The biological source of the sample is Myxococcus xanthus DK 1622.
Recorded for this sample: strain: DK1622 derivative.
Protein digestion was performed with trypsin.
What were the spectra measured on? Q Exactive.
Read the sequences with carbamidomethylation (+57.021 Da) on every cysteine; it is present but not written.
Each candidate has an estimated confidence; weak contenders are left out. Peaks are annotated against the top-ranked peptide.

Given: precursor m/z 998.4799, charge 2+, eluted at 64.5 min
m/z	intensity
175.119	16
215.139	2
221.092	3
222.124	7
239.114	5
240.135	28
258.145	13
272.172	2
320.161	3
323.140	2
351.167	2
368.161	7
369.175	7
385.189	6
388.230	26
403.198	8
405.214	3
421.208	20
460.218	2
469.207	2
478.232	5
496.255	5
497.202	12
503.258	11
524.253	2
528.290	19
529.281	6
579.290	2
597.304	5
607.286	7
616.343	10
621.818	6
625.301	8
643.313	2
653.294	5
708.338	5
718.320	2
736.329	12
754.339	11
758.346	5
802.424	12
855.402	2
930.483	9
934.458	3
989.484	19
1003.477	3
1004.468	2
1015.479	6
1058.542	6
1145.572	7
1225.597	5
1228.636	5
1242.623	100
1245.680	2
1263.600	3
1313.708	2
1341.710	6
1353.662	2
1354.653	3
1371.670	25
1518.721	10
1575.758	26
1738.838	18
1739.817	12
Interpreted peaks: {"y1 +R": 175.119, "y3 +NV": 388.230, "y4 +D": 503.258, "y5 +L": 616.343, "y6 +W": 802.424, "y7 +Q": 930.483, "y8 +Q": 1058.542, "y9 +S": 1145.572, "y10 +P": 1242.623, "y10^2": 621.818, "y11 +E": 1371.670, "y12 +F": 1518.721, "y13 +G": 1575.758, "y14 +Y": 1738.838, "b2 +EK": 258.145, "b3 +Y": 421.208, "b4 +G": 478.232, "b5 +F": 625.301, "b6 +E": 754.339, "y10-NH3": 1225.597, "y11-H2O": 1353.662, "y11-NH3": 1354.653, "b2-H2O": 240.135, "b3-H2O": 403.198, "b4-H2O": 460.218, "b5-H2O": 607.286, "b6-H2O": 736.329, "a5": 597.304, "precursor-H2O^2": 989.484, "YG internal": 221.092, "YGF internal": 368.161, "KYGF internal": 496.255, "YGFE internal": 497.202}
Matches:
1. EKYGFEPSQQWLDNVR (99%)
Precursor error: -1.7 ppm; Matched intensity: 77%; Backbone bonds with an ion: 13 of 15; Protein match: Dipeptidyl-peptidase (MXAN_3774, Q1D5W7); Neutral mass: 1994.945 Da; Order taken from the database: E1-K2, N14-V15